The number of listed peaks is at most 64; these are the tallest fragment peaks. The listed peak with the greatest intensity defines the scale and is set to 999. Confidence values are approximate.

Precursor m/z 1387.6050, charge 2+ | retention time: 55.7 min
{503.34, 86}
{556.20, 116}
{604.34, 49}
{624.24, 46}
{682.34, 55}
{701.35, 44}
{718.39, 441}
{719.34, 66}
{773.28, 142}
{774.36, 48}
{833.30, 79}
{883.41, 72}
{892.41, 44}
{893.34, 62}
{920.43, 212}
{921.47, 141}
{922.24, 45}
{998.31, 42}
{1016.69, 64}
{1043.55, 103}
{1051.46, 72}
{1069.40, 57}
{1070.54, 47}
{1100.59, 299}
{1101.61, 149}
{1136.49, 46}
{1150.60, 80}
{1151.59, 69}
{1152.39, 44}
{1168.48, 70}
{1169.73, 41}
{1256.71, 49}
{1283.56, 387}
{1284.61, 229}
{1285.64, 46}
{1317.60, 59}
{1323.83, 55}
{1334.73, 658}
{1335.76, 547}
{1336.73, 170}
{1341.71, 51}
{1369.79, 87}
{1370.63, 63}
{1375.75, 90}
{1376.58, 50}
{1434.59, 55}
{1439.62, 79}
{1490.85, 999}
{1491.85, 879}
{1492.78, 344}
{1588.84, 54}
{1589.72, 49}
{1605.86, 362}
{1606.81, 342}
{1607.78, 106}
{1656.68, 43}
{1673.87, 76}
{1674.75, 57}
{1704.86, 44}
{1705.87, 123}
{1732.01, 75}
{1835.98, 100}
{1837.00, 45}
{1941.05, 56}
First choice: EGVC[+57.0215]GAC[+57.0215]GFMVN[+0.9840]GVPHGPLDNTPAC[+57.0215]R with an M+1 precursor (prob. 85%); else EGVC[+57.0215]GAC[+57.0215]GFMVN[+0.9840]GVPHGPLDN[+0.9840]TPAC[+57.0215]R (prob. 5%)
Deamidation and a 13C precursor both add about 1 Da.
Formula: C114H177N35O38S4
Monoisotopic mass: 2772.1877 Da
Explained intensity: 79%
Bonds covered: 10 of 25
Observed mass: 2773.195 Da (M+1 peak)
Stretches of unproven order: E1-F9, G13-V14, P15-H16, P18-L19, T22-R26
Interpreted peaks, taking the likeliest candidate: y4 or b5 = 503.34; b6-H2O = 556.20; y5 = 604.34; y6-NH3 = 701.35; y6 = 718.39; y6 iso1 = 719.34; b8-H2O = 773.28; y7 = 833.30; b9-H2O = 920.43; b9-H2O iso1 = 921.47; y9 = 1043.55; b10-H2O = 1051.46; b10 = 1069.40; b10 iso1 = 1070.54; y10 = 1100.59; y10 iso1 = 1101.61; b11-H2O = 1150.60; b11-H2O iso1 = 1151.59; b11 = 1168.48; b12 = 1283.56; b12 iso1 = 1284.61; y12-NH3 = 1317.60; y12 = 1334.73; y12 iso1 = 1335.76; b14 = 1439.62; y14 = 1490.85; y14 iso1 = 1491.85; y15-NH3 = 1588.84; y15-NH3 iso1 = 1589.72; y15 = 1605.86; y15 iso1 = 1606.81; b16-NH3 = 1656.68; b16 = 1673.87; b16 iso1 = 1674.75; y16 = 1704.86; y17 = 1835.98; y17 iso1 = 1837.00; b19 = 1941.05

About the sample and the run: Sample source (organism): Cutibacterium granulosum DSM 20700. The peptides come from proteins digested with trypsin. The measurements used Orbitrap Fusion Lumos as the mass spectrometer and CID for fragmentation. Fragment tolerance: 0.5 m/z.